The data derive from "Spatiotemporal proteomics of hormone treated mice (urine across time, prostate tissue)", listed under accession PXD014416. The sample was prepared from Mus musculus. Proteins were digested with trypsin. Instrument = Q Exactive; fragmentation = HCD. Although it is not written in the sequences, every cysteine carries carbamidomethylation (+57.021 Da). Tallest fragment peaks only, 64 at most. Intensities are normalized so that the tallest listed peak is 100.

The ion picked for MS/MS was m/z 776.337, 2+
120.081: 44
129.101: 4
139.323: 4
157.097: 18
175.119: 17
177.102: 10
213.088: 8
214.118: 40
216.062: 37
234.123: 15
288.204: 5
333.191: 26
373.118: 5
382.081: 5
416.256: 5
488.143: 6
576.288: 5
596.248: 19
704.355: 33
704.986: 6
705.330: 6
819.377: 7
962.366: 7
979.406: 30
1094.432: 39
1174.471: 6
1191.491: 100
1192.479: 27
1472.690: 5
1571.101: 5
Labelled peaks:
| m/z | ion |
|---|---|
| 120.081 | immonium F |
| 129.101 | a2 |
| 157.097 | b2 |
| 175.119 | y1 |
| 213.088 | int(PD) |
| 214.118 | b3 |
| 288.204 | y2 |
| 373.118 | int(PDC) |
| 416.256 | y3 |
| 488.143 | int(PDCD) |
| 576.288 | y4 |
| 596.248 | y9^2+ |
| 704.355 | y5 |
| 819.377 | y6 |
| 979.406 | y7 |
| 1094.432 | y8 |
| 1174.471 | y9-17 |
| 1191.491 | y9 |
Assignment: VGGFPDCDQCQLR (secure)
Modifications: only the fixed ones | Elemental formula: C63H98N20O22S2 | Bonds covered: 11 of 12 | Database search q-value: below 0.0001 | Source protein: Mucin-2 (Fcgbpl1, E9PVG8) | Species: Mus musculus